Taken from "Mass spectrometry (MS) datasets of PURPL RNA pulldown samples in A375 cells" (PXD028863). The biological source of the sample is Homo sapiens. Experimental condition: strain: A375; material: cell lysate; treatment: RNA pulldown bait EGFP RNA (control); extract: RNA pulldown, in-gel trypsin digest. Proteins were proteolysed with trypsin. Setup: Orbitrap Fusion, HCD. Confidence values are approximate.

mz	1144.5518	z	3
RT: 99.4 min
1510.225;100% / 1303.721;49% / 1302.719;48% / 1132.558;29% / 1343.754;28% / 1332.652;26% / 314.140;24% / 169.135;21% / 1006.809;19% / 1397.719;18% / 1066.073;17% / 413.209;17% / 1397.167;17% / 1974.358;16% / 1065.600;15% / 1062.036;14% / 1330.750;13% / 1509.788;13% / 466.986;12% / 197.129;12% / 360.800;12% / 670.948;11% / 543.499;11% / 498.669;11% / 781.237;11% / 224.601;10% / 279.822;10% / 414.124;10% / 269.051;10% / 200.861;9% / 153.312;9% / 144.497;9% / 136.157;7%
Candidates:
1) TDPVPEEGEDVAATISATETLSEEEQ(+0.98)EELRR	0.45
2) none of these	0.55
Observed mass: 3430.634 Da
Peak assignments: 314.140 [b3]; 413.209 [b4]; 1132.558 [y20++]; 1332.652 [y24++]; 1397.167 [y25++]; 1510.225 [y27++]